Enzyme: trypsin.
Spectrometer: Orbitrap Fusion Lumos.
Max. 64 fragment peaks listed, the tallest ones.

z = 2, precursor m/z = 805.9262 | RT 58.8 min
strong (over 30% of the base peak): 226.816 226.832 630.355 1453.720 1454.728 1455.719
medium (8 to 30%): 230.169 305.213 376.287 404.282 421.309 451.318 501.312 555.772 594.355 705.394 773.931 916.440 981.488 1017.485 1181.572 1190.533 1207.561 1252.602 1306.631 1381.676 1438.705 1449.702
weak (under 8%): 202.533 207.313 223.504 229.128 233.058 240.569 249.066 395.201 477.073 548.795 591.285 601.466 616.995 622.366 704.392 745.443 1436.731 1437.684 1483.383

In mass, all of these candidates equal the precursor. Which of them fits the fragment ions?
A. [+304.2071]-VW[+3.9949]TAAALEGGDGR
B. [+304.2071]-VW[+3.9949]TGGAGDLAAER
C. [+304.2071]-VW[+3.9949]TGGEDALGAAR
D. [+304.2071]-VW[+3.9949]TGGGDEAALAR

Choose D, [+304.2071]-VW[+3.9949]TGGGDEAALAR. Matching the b and y ions to the spectrum gives 6 for A, 6 for B, 6 for C and 11 for D.

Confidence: 90%
Labelled peaks: 501.312 -> y5 | 630.355 -> y6 | 916.440 -> y10 | 1017.485 -> y11 | 1207.561 -> y12 | 404.282 -> b1 | 594.355 -> b2 | 981.488 -> b7 | 1181.572 -> b9 | 1252.602 -> b10 | 1436.731 -> b12 | 229.128 -> y2-17 | 1190.533 -> y12-17 | 376.287 -> a1 | 305.213 -> intact tag